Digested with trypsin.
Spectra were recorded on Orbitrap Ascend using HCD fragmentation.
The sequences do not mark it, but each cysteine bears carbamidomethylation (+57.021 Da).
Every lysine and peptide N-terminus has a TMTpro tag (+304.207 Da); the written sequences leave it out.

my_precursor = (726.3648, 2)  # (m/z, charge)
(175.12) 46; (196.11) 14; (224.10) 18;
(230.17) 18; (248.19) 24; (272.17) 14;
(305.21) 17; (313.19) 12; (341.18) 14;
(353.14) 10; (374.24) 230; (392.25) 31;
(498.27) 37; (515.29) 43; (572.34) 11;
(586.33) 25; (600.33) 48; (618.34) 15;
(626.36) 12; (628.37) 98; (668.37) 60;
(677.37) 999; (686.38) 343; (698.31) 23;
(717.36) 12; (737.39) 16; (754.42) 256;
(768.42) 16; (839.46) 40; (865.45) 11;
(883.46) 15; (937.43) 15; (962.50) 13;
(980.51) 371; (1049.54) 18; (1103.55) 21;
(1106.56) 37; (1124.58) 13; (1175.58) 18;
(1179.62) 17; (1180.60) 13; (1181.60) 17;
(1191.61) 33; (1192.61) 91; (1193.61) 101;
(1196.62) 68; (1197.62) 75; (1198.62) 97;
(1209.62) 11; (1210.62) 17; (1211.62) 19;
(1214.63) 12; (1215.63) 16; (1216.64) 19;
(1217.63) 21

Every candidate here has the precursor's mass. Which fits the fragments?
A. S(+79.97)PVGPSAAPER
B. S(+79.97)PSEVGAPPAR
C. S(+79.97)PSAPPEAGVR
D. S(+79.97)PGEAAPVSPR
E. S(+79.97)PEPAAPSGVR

E fits best. Matched b and y ion counts: 3 for A, 3 for B, 3 for C, 5 for D and 8 for E.

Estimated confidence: 99%
Ions assigned:
175.12: y1
515.29: y5
586.33: y6
754.42: y8
883.46: y9
980.51: y10
698.31: b3
937.43: b6
498.27: y5-NH3
737.39: y8-NH3
865.45: y9-H2O
962.50: y10-H2O
600.33: b3-H3PO4
768.42: b5-H3PO4
839.46: b6-H3PO4
1179.62: b10-H3PO4
677.37: precursor-H3PO4++
717.36: precursor-H2O++
341.18: int. PSGV
305.21: whole tag